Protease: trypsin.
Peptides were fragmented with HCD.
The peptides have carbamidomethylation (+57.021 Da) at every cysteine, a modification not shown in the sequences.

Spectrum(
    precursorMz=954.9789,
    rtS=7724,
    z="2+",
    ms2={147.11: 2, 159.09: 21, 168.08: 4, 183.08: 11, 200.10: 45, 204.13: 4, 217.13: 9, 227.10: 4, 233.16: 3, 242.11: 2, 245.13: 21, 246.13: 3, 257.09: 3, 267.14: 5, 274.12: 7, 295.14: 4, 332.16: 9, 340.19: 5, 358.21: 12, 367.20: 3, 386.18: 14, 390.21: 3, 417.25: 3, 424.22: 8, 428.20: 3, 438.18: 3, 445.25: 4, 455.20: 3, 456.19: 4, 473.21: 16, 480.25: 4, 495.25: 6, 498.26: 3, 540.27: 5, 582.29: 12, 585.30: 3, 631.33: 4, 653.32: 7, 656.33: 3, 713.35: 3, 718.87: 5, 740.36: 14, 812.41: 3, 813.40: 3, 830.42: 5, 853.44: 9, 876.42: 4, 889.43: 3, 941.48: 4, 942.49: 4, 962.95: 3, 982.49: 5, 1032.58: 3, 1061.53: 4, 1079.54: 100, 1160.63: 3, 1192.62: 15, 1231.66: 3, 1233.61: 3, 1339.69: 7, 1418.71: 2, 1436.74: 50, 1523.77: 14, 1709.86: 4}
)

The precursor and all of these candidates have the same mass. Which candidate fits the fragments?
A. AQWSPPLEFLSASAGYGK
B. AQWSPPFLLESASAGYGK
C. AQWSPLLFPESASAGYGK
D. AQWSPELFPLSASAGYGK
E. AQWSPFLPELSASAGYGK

E: AQWSPFLPELSASAGYGK.

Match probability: 99%
Peak annotations:
y1 +K 147.11
y2 +G 204.13
y3 +Y 367.20
y4 +G 424.22
y5 +A 495.25
y6 +S 582.29
y7 +A 653.32
y8 +S 740.36
y9 +L 853.44
y10 +E 982.49
y11 +P 1079.54
y11^2 540.27
y12 +L 1192.62
y13 +F 1339.69
y14 +P 1436.74
y14^2 718.87
y15 +S 1523.77
y16 +W 1709.86
b2 +AQ 200.10
b3 +W 386.18
b4 +S 473.21
b7 +PFL 830.42
y11-H2O 1061.53
b2-NH3 183.08
b4-H2O 455.20
b4-NH3 456.19
b7-H2O 812.41
b7-NH3 813.40
int PF-CO 217.13
int PE 227.10
int PF 245.13
int WS 274.12
int SPF 332.16
int LPE 340.19
int PFL 358.21
int SPFL 445.25
imm(W) 159.09